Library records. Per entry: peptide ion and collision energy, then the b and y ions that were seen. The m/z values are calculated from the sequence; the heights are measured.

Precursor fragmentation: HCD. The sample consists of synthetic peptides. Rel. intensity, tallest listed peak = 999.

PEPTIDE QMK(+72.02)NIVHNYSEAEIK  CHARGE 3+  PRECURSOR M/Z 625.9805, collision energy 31
1) (147.113, 999) <y1+>
2) (260.106, 182) <b2+>
3) (260.197, 506) <y2+>
4) (389.239, 92) <y3+>
5) (545.762, 315) <y9++>
6) (574.265, 74) <b4+>
7) (595.296, 303) <y10++>
8) (651.838, 72) <y11++>
9) (676.351, 185) <y6+>
10) (708.859, 428) <y12++>
11) (744.351, 304) <b12++>
12) (808.918, 384) <y13++>
13) (839.415, 182) <y7+>
14) (865.414, 67) <b14++>
15) (874.438, 54) <y14++>
16) (953.457, 282) <y8+>
17) (1090.516, 20) <y9+>
18) (1189.585, 177) <y10+>
19) (1200.583, 75) <b9+>

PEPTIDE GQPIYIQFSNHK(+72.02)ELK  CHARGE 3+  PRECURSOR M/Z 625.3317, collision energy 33
1) (147.113, 244) <y1+>
2) (186.087, 999) <b2+>
3) (260.197, 298) <y2+>
4) (283.140, 45) <b3+>
5) (295.181, 5) <y4++>
6) (363.711, 39) <y5++>
7) (389.239, 80) <y3+>
8) (396.224, 14) <b4+>
9) (420.732, 14) <y6++>
10) (464.248, 27) <y7++>
11) (537.783, 114) <y8++>
12) (559.287, 12) <b5+>
13) (589.356, 293) <y4+>
14) (601.812, 266) <y9++>
15) (658.354, 348) <y10++>
16) (726.414, 258) <y5+>
17) (739.886, 937) <y11++>
18) (796.428, 202) <y12++>
19) (840.457, 219) <y6+>
20) (844.954, 440) <y13++>
21) (927.489, 657) <y7+>
22) (1074.558, 967) <y8+>
23) (1202.616, 599) <y9+>
24) (1315.700, 411) <y10+>
25) (1478.764, 316) <y11+>
26) (1591.848, 26) <y12+>

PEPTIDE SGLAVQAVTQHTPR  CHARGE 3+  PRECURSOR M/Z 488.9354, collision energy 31
1) (145.061, 94) <b2+>
2) (175.119, 999) <y1+>
3) (258.145, 179) <b3+>
4) (272.172, 135) <y2+>
5) (329.182, 174) <b4+>
6) (370.196, 29) <y6++>
7) (373.219, 65) <y3+>
8) (428.250, 29) <b5+>
9) (455.249, 153) <y8++>
10) (510.278, 253) <y4+>
11) (519.278, 142) <y9++>
12) (556.309, 16) <b6+>
13) (568.812, 48) <y10++>
14) (604.331, 115) <y11++>
15) (627.346, 7) <b7+>
16) (638.337, 66) <y5+>
17) (689.383, 168) <y13++>
18) (739.385, 127) <y6+>
19) (838.453, 45) <y7+>
20) (909.490, 156) <y8+>

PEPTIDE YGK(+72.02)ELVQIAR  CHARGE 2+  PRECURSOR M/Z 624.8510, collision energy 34
1) (175.119, 353) <y1+>
2) (221.092, 55) <b2+>
3) (246.156, 140) <y2+>
4) (359.240, 155) <y3+>
5) (421.208, 560) <b3+>
6) (487.299, 363) <y4+>
7) (514.809, 44) <y8++>
8) (550.251, 80) <b4+>
9) (586.367, 561) <y5+>
10) (663.335, 43) <b5+>
11) (699.451, 776) <y6+>
12) (828.494, 999) <y7+>
13) (1003.546, 47) <b8+>
14) (1028.610, 168) <y8+>
15) (1085.631, 474) <y9+>

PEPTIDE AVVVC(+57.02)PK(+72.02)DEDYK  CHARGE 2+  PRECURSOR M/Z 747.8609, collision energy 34
1) (147.113, 145) <y1+>
2) (171.113, 735) <b2+>
3) (270.181, 736) <b3+>
4) (310.176, 176) <y2+>
5) (369.250, 97) <b4+>
6) (425.203, 24) <y3+>
7) (483.724, 119) <y7++>
8) (554.246, 136) <y4+>
9) (669.273, 175) <y5+>
10) (869.389, 101) <y6+>
11) (966.441, 999) <y7+>

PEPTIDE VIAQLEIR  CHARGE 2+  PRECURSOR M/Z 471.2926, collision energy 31
1) (175.119, 103) <y1+>
2) (213.160, 306) <b2+>
3) (284.197, 36) <b3+>
4) (288.203, 118) <y2+>
5) (329.698, 16) <y5++>
6) (365.216, 7) <y6++>
7) (412.255, 15) <b4+>
8) (417.246, 62) <y3+>
9) (421.758, 25) <y7++>
10) (530.330, 133) <y4+>
11) (654.382, 3) <b6+>
12) (658.388, 191) <y5+>
13) (729.425, 999) <y6+>
14) (767.466, 1) <b7+>
15) (842.509, 99) <y7+>

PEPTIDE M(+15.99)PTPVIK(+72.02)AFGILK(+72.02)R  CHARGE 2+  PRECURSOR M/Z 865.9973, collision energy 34
1) (175.119, 166) <y1+>
2) (245.095, 672) <b2+>
3) (346.143, 164) <b3+>
4) (375.235, 55) <y2+>
5) (488.319, 86) <y3+>
6) (538.827, 9) <y8++>
7) (542.264, 47) <b5+>
8) (595.369, 8) <y9++>
9) (601.403, 17) <y4+>
10) (655.348, 15) <b6+>
11) (658.425, 169) <y5+>
12) (693.429, 88) <y11++>
13) (805.493, 248) <y6+>
14) (876.530, 453) <y7+>
15) (1076.646, 495) <y8+>
16) (1189.730, 398) <y9+>
17) (1288.799, 101) <y10+>
18) (1385.851, 999) <y11+>
19) (1486.899, 91) <y12+>
20) (1583.952, 39) <y13+>

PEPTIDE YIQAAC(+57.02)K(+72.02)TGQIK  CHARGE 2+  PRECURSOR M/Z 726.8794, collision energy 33
1) (147.113, 353) <y1+>
2) (260.197, 303) <y2+>
3) (277.155, 615) <b2+>
4) (373.724, 18) <y6++>
5) (388.255, 108) <y3+>
6) (405.213, 677) <b3+>
7) (445.277, 802) <y4+>
8) (476.250, 239) <b4+>
9) (546.325, 999) <y5+>
10) (547.287, 60) <b5+>
11) (746.441, 686) <y6+>

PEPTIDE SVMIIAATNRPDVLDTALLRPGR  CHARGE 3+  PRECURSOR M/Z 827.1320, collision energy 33
1) (175.119, 181) <y1+>
2) (187.108, 492) <b2+>
3) (318.148, 999) <b3+>
4) (329.193, 172) <y3+>
5) (391.753, 45) <y7++>
6) (431.232, 357) <b4+>
7) (442.277, 618) <y8++>
8) (544.316, 55) <b5+>
9) (598.378, 50) <y5+>
10) (605.867, 300) <y11++>
11) (711.907, 90) <y13++>
12) (846.979, 85) <y15++>
13) (883.547, 186) <y8+>
14) (897.503, 110) <y16++>
15) (933.021, 223) <y17++>
16) (968.540, 698) <y18++>
17) (1025.082, 688) <y19++>
18) (1076.101, 80) <b20++>
19) (1081.624, 237) <y20++>
20) (1147.144, 231) <y21++>
21) (1153.138, 57) <b22++>
22) (1210.727, 61) <y11+>
23) (1269.662, 111) <b12+>
24) (1596.841, 188) <b15+>

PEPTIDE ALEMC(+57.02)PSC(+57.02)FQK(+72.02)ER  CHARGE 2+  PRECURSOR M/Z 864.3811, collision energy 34
1) (175.119, 336) <y1+>
2) (185.128, 963) <b2+>
3) (304.162, 134) <y2+>
4) (314.171, 999) <b3+>
5) (445.212, 148) <b4+>
6) (504.278, 167) <y3+>
7) (632.336, 201) <y4+>
8) (779.405, 293) <y5+>

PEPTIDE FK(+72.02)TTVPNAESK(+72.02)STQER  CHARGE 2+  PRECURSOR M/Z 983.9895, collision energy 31
1) (175.119, 75) <y1+>
2) (304.162, 4) <y2+>
3) (348.192, 359) <b2+>
4) (432.220, 7) <y3+>
5) (449.239, 227) <b3+>
6) (533.268, 41) <y4+>
7) (550.287, 27) <b4+>
8) (611.289, 2) <y10++>
9) (620.300, 17) <y5+>
10) (649.356, 29) <b5+>
11) (659.815, 93) <y11++>
12) (709.350, 21) <y12++>
13) (820.416, 19) <y6+>
14) (860.451, 4) <b7+>
15) (907.448, 51) <y7+>
16) (1036.491, 45) <y8+>
17) (1107.528, 32) <y9+>
18) (1221.571, 15) <y10+>
19) (1318.623, 999) <y11+>
20) (1417.692, 68) <y12+>
21) (1518.739, 16) <y13+>
22) (1619.787, 38) <y14+>

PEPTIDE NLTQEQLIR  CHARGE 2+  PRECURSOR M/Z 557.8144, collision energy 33
1) (175.119, 264) <y1+>
2) (228.134, 181) <b2+>
3) (288.203, 75) <y2+>
4) (329.182, 45) <b3+>
5) (401.287, 61) <y3+>
6) (444.251, 17) <y7++>
7) (529.346, 135) <y4+>
8) (586.283, 11) <b5+>
9) (658.388, 291) <y5+>
10) (786.447, 404) <y6+>
11) (887.495, 999) <y7+>
12) (1000.579, 16) <y8+>

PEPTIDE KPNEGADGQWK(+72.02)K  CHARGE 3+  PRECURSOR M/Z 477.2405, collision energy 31
1) (147.113, 423) <y1+>
2) (174.118, 17) <y2++>
3) (226.155, 212) <b2+>
4) (235.124, 56) <b4++>
5) (263.635, 71) <b5++>
6) (267.158, 88) <y3++>
7) (299.153, 32) <b6++>
8) (331.187, 23) <y4++>
9) (340.198, 87) <b3+>
10) (347.229, 590) <y2+>
11) (356.667, 96) <b7++>
12) (359.698, 22) <y5++>
13) (385.177, 50) <b8++>
14) (417.211, 24) <y6++>
15) (449.207, 12) <b9++>
16) (452.730, 4) <y7++>
17) (469.241, 235) <b4+>
18) (481.241, 22) <y8++>
19) (526.262, 430) <b5+>
20) (533.308, 999) <y3+>
21) (542.246, 6) <b10++>
22) (597.299, 508) <b6+>
23) (642.304, 14) <b11++>
24) (651.310, 5) <y11++>
25) (661.367, 75) <y4+>
26) (712.326, 300) <b7+>
27) (718.388, 172) <y5+>
28) (769.348, 183) <b8+>
29) (833.415, 100) <y6+>
30) (897.406, 71) <b9+>
31) (904.452, 5) <y7+>
32) (961.474, 4) <y8+>
33) (1083.485, 26) <b10+>
34) (1204.559, 1) <y10+>

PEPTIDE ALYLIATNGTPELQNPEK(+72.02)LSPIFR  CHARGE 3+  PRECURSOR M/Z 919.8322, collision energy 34
1) (175.119, 118) <y1+>
2) (185.128, 125) <b2+>
3) (322.187, 91) <y2+>
4) (348.192, 576) <b3+>
5) (461.276, 349) <b4+>
6) (532.324, 401) <y4+>
7) (574.360, 97) <b5+>
8) (579.830, 249) <y9++>
9) (619.356, 531) <y5+>
10) (645.397, 54) <b6+>
11) (732.440, 366) <y6+>
12) (746.445, 24) <b7+>
13) (870.470, 37) <y14++>
14) (932.556, 277) <y7+>
15) (1018.557, 35) <b10+>
16) (1061.599, 114) <y8+>
17) (1158.652, 999) <y9+>
18) (1272.695, 326) <y10+>
19) (1400.753, 123) <y11+>
20) (1513.837, 52) <y12+>
21) (1642.880, 20) <y13+>
22) (1739.933, 118) <y14+>